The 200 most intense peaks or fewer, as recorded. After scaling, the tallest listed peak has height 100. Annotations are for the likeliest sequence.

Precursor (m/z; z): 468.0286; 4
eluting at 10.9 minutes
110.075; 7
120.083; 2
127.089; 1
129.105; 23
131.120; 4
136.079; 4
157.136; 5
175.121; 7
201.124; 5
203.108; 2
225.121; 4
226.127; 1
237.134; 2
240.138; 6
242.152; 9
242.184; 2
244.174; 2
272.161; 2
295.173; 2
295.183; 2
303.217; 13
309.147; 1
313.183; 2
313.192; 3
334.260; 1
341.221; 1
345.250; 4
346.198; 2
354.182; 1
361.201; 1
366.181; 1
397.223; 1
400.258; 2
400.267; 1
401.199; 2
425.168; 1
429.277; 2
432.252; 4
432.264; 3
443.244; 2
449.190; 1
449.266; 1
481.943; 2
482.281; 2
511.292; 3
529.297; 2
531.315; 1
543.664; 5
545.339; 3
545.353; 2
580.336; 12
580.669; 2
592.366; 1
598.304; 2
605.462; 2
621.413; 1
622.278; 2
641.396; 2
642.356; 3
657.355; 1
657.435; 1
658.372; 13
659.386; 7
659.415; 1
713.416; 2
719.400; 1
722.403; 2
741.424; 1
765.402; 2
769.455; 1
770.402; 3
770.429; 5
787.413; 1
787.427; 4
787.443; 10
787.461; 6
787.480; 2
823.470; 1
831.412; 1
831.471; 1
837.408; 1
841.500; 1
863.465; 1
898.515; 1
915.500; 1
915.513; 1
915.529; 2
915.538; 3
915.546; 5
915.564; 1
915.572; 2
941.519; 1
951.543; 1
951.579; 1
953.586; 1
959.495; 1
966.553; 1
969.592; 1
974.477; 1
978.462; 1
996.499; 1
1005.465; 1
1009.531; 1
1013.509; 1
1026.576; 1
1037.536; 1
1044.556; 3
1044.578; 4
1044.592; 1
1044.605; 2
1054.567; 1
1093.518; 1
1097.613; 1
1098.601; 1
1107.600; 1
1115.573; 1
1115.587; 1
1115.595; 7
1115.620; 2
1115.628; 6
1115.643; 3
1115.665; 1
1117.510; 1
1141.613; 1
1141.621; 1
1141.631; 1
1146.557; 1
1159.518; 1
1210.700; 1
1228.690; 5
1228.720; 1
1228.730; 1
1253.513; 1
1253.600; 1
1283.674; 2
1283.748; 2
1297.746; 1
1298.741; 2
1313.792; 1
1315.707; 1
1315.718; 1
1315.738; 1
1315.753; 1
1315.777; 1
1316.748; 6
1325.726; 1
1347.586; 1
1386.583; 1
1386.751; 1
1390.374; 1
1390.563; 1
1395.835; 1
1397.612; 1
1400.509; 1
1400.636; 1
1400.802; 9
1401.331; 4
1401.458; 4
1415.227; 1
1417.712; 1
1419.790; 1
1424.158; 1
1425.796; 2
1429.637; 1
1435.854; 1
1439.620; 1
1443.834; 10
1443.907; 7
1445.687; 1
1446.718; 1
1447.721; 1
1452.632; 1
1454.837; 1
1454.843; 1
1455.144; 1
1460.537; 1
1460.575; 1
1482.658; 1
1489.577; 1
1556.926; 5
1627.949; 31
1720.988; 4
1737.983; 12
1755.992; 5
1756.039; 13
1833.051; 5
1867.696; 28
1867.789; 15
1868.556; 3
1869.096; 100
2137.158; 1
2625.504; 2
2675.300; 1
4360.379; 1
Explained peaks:
175.121 → y_1
303.217 → y_2
432.252 → y_3
545.339 → y_4
659.386 → y_5
787.443 → y_6
915.538 → y_7
1044.578 → y_8
1115.620 → y_9
1228.690 → y_10
1315.738 → y_11
658.372 → y_11 2+
1443.834 → y_12
481.943 → y_12 3+
1556.926 → y_13
1627.949 → y_14
1755.992 → y_15
242.152 → b_2
313.183 → b_3
641.396 → b_6
1210.700 → b_11
642.356 → y_5-NH3
770.429 → y_6-NH3
898.515 → y_7-NH3
449.266 → y_7-H2O 2+
1026.576 → y_8-H2O
1097.613 → y_9-H2O
1098.601 → y_9-NH3
1297.746 → y_11-H2O
1425.796 → y_12-H2O
713.416 → y_12-H2O 2+
1737.983 → y_15-H2O
225.121 → b_2-NH3
295.173 → b_3-H2O
1869.096 → precursor
272.161 → internal SLA
400.258 → internal AIKS
482.281 → y_12 3+ M+1
Suggested sequence: IQAIKSLAEKQNLEKR (prob. 0.99)
Chemical formula: C81H145N25O25; Explained intensity: 46%; Backbone bonds with an ion: 15 of 15; Protein: Alpha-1,6-mannosylglycoprotein 6-beta-N-acetylglucosaminyltransferase A (MGAT5, Q09328); Measured neutral mass: 1868.085 Da; Order taken from the database: none

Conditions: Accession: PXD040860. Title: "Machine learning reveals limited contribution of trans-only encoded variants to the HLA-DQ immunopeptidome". Biological source: Homo sapiens. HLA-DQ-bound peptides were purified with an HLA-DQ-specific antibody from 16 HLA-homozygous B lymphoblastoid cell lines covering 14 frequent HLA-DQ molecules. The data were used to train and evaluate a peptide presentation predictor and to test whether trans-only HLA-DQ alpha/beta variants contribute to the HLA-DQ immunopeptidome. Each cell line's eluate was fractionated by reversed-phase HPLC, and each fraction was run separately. Conditions of this sample: run type: fraction series; strain: IHW09100; material: HLA-homozygous B lymphoblastoid cells; medium: RPMI with 15% fetal bovine serum and sodium pyruvate; extract: HLA-DQ-bound peptides (SPVL3 antibody affinity eluate); fraction: RP-HPLC fraction 18. The analysis was done without digesting the sample with a protease. Instrument | TripleTOF 5600.